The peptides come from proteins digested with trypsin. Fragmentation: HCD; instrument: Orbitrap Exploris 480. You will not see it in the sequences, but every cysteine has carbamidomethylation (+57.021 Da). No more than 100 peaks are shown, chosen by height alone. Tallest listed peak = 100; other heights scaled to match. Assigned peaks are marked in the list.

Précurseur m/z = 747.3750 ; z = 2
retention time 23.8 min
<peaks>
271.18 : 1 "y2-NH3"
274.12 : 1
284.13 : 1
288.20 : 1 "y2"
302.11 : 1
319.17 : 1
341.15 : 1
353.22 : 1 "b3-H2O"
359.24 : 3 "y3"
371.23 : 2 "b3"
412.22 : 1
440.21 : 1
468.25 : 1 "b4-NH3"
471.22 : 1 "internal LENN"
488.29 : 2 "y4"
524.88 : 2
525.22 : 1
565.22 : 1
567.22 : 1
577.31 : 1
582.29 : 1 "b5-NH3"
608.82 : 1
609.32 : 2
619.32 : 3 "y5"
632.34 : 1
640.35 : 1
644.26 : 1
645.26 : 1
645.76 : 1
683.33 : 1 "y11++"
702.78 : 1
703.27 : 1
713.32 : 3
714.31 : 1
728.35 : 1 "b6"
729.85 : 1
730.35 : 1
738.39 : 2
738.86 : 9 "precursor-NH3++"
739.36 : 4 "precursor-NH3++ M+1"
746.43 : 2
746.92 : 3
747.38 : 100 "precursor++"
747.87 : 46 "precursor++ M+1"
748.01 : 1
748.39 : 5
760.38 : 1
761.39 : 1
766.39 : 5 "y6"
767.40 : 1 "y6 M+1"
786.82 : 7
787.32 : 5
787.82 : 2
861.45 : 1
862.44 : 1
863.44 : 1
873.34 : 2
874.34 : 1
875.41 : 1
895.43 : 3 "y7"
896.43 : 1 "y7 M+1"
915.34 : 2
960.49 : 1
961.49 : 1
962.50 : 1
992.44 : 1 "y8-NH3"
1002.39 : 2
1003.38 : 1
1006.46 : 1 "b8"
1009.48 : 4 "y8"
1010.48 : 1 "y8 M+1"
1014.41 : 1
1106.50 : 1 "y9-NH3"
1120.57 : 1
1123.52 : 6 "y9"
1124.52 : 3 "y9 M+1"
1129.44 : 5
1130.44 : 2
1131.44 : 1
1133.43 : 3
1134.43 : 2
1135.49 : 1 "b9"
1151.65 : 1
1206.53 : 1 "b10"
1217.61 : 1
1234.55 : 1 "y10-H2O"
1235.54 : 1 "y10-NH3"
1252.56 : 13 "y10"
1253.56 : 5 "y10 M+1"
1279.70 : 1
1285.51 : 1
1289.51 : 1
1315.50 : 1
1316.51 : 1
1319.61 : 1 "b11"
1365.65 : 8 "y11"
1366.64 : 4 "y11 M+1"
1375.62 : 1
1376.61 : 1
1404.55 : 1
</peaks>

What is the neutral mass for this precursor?
1492.735 Da, calculated as (m/z − 1.00728) × 2.

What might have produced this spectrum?
KLENNEFMEALR
ID confidence: almost certain, 99%